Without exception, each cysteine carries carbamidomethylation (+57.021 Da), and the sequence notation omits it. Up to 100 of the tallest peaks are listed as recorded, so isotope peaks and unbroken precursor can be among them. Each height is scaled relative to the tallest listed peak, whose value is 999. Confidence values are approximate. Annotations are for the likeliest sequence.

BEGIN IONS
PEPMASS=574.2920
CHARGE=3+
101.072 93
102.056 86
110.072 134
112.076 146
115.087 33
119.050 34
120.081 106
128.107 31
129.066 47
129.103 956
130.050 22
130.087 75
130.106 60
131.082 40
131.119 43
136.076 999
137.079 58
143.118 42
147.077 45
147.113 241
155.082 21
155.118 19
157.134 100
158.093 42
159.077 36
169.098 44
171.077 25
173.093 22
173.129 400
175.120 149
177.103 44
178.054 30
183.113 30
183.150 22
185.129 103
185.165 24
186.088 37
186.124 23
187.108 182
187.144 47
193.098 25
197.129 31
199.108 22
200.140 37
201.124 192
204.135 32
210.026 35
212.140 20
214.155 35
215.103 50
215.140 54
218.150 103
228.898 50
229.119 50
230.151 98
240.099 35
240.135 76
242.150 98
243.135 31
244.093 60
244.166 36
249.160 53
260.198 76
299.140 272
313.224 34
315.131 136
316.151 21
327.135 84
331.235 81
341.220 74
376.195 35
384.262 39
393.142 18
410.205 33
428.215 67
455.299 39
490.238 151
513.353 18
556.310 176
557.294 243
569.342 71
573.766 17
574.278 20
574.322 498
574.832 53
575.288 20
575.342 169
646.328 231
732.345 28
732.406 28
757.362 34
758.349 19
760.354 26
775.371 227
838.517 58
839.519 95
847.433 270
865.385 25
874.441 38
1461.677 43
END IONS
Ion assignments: {"175.120": "y1", "376.195": "y3", "490.238": "y4", "646.328": "y5", "775.371": "y6", "874.441": "y7", "200.140": "b2", "313.224": "b3", "384.262": "b4", "455.299": "b5", "569.342": "b7", "732.406": "b8", "847.433": "b9", "158.093": "y1-NH3", "757.362": "y6-H2O", "758.349": "y6-NH3", "183.113": "b2-NH3", "186.088": "internal AGG", "393.142": "internal GGYD", "102.056": "immonium E", "136.076": "immonium Y", "137.079": "immonium Y 13C"}
Call: KALAAGGYDVEK[Formyl]NNSR, 0.90
Modified residues: formylation on K12; Formula: C72H117N23O26; Error: +0.1 ppm; Explained intensity: 28%; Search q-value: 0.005; Measured neutral mass: 1719.854 Da; Order not shown by the fragments: K1-A2, N14-S15

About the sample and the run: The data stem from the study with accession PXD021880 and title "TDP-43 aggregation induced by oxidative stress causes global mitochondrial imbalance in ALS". The sample under study is from Mus musculus. Enzyme: trypsin. The instrument was Q Exactive HF. Note that fragments of known charge are reported as if singly charged.